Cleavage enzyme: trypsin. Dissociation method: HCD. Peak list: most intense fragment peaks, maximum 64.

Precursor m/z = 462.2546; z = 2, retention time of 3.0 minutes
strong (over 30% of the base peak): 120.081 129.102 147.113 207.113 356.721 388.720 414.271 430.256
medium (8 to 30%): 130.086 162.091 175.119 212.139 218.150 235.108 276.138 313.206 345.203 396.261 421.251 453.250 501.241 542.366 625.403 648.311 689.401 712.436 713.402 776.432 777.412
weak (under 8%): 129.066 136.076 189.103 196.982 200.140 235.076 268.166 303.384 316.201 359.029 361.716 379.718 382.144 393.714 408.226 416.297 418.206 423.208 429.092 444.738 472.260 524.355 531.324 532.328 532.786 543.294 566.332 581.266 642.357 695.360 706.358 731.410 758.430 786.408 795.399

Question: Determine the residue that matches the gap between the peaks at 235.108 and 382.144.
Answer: Peak-to-peak difference 147.036; matches methionine (M) with oxidation, residue mass 147.035.

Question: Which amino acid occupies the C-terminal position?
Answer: Lysine [K].

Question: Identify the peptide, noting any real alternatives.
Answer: FSM(ox)KPVAK (confidence 0.99)

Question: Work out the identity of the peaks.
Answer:
- F immonium, 120.081
- y1-H2O, 129.102
- y1-NH3, 130.086
- y1, 147.113
- y2-H2O, 200.140
- a2, 207.113
- y2, 218.150
- int SM(ox), 235.076
- b2, 235.108
- int PVA, 268.166
- int M(ox)K, 276.138
- y6-CH4SO^2+, 313.206
- y6^2+, 345.203
- y7-CH4SO^2+, 356.721
- y7-H2O^2+, 379.718
- b3, 382.144
- y7^2+, 388.720
- y4-H2O, 396.261
- y4, 414.271
- precursor-CH4SO^2+, 430.256
- precursor-H2O^2+, 453.250
- int M(ox)KPV, 472.260
- y5, 542.366
- b5-CH4SO, 543.294
- y6-CH4SO, 625.403
- b6-CH4SO, 642.357
- y6, 689.401
- b6, 706.358
- y7-CH4SO, 712.436
- b7-CH4SO, 713.402
- y7-H2O, 758.430
- y7, 776.432

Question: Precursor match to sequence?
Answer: m/z (calc) = 462.2546; error = 0.0 ppm.

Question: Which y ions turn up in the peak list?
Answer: y1, y2, y4, y5, y6 and y7.